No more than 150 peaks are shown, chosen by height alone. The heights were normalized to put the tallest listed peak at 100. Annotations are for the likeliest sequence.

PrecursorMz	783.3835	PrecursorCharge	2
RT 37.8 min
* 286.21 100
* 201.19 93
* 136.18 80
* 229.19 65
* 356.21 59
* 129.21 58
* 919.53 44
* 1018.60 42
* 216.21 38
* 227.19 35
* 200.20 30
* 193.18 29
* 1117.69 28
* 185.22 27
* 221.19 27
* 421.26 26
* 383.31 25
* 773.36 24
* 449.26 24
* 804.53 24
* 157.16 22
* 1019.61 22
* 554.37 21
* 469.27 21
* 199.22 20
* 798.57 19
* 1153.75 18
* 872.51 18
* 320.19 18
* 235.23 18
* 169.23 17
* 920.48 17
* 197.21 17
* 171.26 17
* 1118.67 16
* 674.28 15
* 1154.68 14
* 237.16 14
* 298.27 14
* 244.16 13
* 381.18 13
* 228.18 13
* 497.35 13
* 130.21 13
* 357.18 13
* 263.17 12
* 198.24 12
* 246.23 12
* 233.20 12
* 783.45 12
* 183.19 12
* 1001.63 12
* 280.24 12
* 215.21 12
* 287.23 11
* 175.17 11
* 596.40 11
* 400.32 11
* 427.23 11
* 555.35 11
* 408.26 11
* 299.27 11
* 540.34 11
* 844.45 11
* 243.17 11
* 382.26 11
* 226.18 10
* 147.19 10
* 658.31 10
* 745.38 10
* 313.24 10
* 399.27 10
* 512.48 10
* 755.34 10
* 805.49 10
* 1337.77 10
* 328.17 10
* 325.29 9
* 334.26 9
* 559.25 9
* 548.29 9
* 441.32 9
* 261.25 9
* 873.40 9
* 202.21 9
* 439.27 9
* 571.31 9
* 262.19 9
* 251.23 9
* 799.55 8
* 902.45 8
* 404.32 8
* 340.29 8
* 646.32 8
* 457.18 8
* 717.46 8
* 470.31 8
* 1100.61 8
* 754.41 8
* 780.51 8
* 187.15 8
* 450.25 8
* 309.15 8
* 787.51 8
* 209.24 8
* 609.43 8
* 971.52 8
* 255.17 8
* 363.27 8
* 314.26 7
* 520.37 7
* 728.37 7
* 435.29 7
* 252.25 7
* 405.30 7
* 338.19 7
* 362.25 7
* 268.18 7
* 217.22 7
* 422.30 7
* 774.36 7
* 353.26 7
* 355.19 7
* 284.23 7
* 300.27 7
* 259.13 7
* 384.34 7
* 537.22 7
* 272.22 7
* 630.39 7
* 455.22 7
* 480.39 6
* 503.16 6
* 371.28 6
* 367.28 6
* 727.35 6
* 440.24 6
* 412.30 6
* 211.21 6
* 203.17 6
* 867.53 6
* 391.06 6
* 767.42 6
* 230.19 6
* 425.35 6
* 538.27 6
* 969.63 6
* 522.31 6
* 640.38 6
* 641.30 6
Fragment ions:
* 147.19 = y(1) +K
* 246.23 = y(2) +V
* 383.31 = y(3) +H
* 497.35 = y(4) +N
* 554.37 = y(5) +G
* 717.46 = y(6) +Y
* 804.53 = y(7) +S
* 919.53 = y(8) +D
* 1018.60 = y(9) +V
* 1117.69 = y(10) +V
* 1337.77 = y(12) +GY
* 229.19 = b(2) +DL
* 286.21 = b(3) +G
* 449.26 = b(4) +Y
* 548.29 = b(5) +V
* 129.21 = y(1)-H2O
* 480.39 = y(4)-NH3
* 787.51 = y(7)-NH3
* 902.45 = y(8)-NH3
* 1100.61 = y(10)-NH3
* 211.21 = b(2)-H2O
* 268.18 = b(3)-H2O
* 201.19 = a(2)
* 421.26 = a(4)
* 520.37 = a(5)
* 136.18 = imm(Y)
* 384.34 = y(3) iso1
* 450.25 = b(4) iso1
* 805.49 = y(7) iso1
* 920.48 = y(8) iso1
* 1019.61 = y(9) iso1
* 1118.67 = y(10) iso1
Sequence: DLGYVVDSYGNHVK
Certainty: near certain
Next best: none
PTMs: none
Molecular formula: C70H104N18O23
Error: +0.2 ppm
Intensity explained: 38%
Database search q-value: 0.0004
Peptide ends: one end was not made by the enzyme

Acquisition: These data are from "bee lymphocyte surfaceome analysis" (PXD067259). organism=Apis mellifera. Experimental condition: material: hemocytes; extract: cell-surface tryptic shaving peptides. Digestion: trypsin. Data were collected with HCD fragmentation on Orbitrap Exploris 240. The fragment scans are low resolution (about ±0.5 m/z).